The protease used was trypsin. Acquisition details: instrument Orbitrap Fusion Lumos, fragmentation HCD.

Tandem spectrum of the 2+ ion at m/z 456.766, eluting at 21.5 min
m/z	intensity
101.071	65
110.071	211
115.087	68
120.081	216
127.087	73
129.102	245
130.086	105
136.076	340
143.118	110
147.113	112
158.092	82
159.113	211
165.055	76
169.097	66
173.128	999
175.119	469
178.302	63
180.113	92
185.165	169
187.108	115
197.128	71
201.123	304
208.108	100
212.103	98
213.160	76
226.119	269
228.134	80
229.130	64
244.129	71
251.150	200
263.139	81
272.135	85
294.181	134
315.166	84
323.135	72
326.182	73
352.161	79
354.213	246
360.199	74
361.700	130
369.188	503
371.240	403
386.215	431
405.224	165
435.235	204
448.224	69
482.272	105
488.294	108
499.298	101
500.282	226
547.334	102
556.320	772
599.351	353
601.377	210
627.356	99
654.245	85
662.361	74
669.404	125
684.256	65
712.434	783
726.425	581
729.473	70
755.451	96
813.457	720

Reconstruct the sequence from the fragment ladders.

The 2+ precursor ion, m/z 456.766, has neutral mass 911.517 Da.

y series | from C-terminus | start H2O + H+ (19.018):
y1 175.119: +156.101 = R
y3 386.215: +211.096 = a gap that could be N + P
y4 499.298: +113.083 = L/I
y5 556.320: +57.022 = G
y6 669.404: +113.084 = L/I
y7 726.425: +57.021 = G
y8 813.457: +87.032 = S
From the final y ion to the whole peptide (MH+): 99.07 = V

b series, reading in from the N-terminus, initial value a proton (1.007):
b2 187.108: +186.101 = a gap that could be S + V
b3 244.129: +57.021 = G

These steps get as far as VSGLGL<211.096>R, leaving the gaps open. Any L could be I.

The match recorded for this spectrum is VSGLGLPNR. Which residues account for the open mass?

211.096 = PN (calculated 211.096)
The peptide's calculated mass is 911.519 Da.

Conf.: 99%
Interpreted peaks:
556.320  y5
813.457  y8
726.425  y7
369.188  y3-17
175.119  y1
386.215  y3
226.119  b3-18
159.113  a2
669.404  y6
187.108  b2
482.272  y4-17
499.298  y4
272.135  y2-17
315.166  internal SGLG
158.092  y1-17
228.134  internal GLG
244.129  b3
169.097  b2-18